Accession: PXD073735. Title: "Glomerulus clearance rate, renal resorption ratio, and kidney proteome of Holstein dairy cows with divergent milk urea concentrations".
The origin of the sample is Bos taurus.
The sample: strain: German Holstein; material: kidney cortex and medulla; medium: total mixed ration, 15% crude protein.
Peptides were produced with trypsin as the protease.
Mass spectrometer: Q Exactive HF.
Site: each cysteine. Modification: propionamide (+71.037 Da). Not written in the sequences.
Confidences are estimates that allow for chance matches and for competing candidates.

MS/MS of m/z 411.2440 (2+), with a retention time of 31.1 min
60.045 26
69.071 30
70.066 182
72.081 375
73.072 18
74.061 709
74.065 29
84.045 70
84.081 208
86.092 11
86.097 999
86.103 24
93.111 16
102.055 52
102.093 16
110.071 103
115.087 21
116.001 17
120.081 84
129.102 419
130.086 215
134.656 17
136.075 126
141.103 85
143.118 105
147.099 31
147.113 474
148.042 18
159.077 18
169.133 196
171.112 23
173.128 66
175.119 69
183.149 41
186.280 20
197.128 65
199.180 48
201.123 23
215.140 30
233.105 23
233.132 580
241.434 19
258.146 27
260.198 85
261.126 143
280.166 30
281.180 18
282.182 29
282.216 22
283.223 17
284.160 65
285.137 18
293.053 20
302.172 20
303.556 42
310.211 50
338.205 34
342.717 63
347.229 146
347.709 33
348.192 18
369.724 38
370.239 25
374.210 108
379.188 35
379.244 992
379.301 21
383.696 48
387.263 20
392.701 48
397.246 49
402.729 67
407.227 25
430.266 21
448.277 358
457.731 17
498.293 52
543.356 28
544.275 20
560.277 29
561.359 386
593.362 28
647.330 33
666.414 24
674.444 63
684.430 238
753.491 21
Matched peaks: 147.113 (y(1)+ +K), 260.198 (y(2)+ +I), 347.229 (y(3)+ +S), 448.277 (y(4)+ +T), 561.359 (y(5)+ +I), 281.180 (y(5)++), 674.444 (y(6)+ +L), 261.126 (b(2)+ +M(ox)L), 374.210 (b(3)+ +I), 129.102 (y(1)-H2O+), 130.086 (y(1)-NH3+), 430.266 (y(4)-H2O+), 197.128 (b(2)-CH4SO+), 310.211 (b(3)-CH4SO+), 498.293 (b(5)-CH4SO+), 544.275 (b(5)-H2O+), 233.132 (a(2)+), 379.244 (p-CH4SO++), 402.729 (p-NH3++), 284.160 (int(ITS-H2O)), 302.172 (int(ITS)), 60.045 (immonium S), 74.061 (immonium T), 84.081 (immonium K-NH3), 86.097 (immonium L/I)
Top hit: M(ox)LITSIK [0.99]
Calculated mass: 820.4728 Da; Precursor mass error: +0.8 ppm; Matched intensity: 67%; Observed mass: 820.473 Da; Stretches of unproven order: none